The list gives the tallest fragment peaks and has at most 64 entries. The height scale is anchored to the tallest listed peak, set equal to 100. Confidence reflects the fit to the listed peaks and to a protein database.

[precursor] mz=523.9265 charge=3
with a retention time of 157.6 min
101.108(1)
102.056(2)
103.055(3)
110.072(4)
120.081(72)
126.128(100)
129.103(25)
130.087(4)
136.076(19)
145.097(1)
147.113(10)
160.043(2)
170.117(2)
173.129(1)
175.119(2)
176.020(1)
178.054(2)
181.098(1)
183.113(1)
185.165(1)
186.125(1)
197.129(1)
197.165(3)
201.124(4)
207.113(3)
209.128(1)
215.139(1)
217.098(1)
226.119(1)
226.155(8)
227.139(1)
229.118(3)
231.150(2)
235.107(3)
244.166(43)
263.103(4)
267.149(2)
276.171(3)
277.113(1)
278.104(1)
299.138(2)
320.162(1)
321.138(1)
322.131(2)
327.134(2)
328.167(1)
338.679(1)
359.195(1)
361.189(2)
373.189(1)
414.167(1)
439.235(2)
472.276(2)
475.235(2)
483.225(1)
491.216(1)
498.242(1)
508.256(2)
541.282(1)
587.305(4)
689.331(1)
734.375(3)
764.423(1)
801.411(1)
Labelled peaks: 147.113 y1+; 244.166 y2+; 359.195 y3+; 472.276 y4+; 587.305 y5+; 734.375 y6+; 276.171 b2+; 439.235 b3+; 689.331 b5+; 129.103 y1-H2O+; 130.087 y1-NH3+; 226.155 y2-H2O+; 227.139 y2-NH3+; 201.124 DL-CO internal; 207.113 SF-CO internal; 217.098 SF-H2O internal; 229.118 DL internal; 235.107 SF internal; 263.103 FD internal; 299.138 YY-CO internal; 327.134 YY internal; 414.167 YYS internal; 491.216 FDLD internal; 101.108 imm. K; 120.081 imm. F; 136.076 imm. Y
Peptide call: FKYYSFFDLDPK
Match confidence: fair, 70%
Runners-up: FKYYSFFDLN[Deamidated]PK (speculative, 20%)

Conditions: Derived from Homo sapiens. The sample was digested using trypsin. Fragmented by HCD.